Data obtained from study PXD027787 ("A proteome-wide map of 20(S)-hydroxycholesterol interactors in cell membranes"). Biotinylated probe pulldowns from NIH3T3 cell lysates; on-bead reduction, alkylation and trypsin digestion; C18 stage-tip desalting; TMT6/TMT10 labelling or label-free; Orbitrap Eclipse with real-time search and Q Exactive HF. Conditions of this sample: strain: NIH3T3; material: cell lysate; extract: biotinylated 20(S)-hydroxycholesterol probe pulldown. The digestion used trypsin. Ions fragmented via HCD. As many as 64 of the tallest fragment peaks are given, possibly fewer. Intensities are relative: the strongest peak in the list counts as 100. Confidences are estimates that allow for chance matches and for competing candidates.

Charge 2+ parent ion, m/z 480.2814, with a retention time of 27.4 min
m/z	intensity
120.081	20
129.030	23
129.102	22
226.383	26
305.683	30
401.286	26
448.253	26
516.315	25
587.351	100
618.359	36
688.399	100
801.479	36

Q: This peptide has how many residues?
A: 9 residues in total.

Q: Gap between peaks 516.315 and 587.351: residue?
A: Observed difference: 71.036. Matching residue: alanine (A). Residue mass: 71.037.

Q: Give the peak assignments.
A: [(401.286, "y3"), (516.315, "y4"), (587.351, "y5"), (688.399, "y6"), (801.479, "y7")]

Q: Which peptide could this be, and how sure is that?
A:
* GTLTADILR - 0.99

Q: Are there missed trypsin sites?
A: Zero.

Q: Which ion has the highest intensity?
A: Peak at m/z 587.351, assigned y5: the last 5 residues (ADILR), charge 1+.

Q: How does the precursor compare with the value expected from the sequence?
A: The computed m/z is 480.2796; the error is therefore +3.6 ppm.

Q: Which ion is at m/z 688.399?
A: m/z 688.399 is labelled y6, which refers to the last 6 residues (TADILR), charge 1+.